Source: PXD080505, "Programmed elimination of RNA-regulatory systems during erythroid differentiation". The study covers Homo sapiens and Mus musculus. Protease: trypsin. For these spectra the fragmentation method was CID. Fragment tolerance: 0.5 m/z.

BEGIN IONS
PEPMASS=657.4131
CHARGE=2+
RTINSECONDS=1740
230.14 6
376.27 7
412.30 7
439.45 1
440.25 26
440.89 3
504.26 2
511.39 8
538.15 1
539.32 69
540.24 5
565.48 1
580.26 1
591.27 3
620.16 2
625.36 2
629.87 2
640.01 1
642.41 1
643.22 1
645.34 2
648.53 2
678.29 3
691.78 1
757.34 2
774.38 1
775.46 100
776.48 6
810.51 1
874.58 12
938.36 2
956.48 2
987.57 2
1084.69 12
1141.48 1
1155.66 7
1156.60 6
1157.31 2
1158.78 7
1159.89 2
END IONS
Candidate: [+229.1629]-PLVPSSQK[+229.1629]
Confidence: almost certain, 99%
Modified residues: a TMT 6/10/11-plex tag on the N-terminus and a TMT 6/10/11-plex tag on K8 | Chemical formula: C54[13C]8H106N12[15N]2O16 | Theoretical neutral mass: 1312.8120 Da | Error: -0.3 ppm | Intensity explained: 77% | Cleavages seen: 6 of 7 | Measured neutral mass: 1312.812 Da | Residues the ladder does not order: P1-L2
Ions assigned: 376.27 y1, 412.30 a2, 440.25 b2, 504.26 y2, 511.39 a3, 539.32 b3, 540.24 b3 iso1, 591.27 y3, 678.29 y4, 775.46 y5, 776.48 y5 iso1, 874.58 y6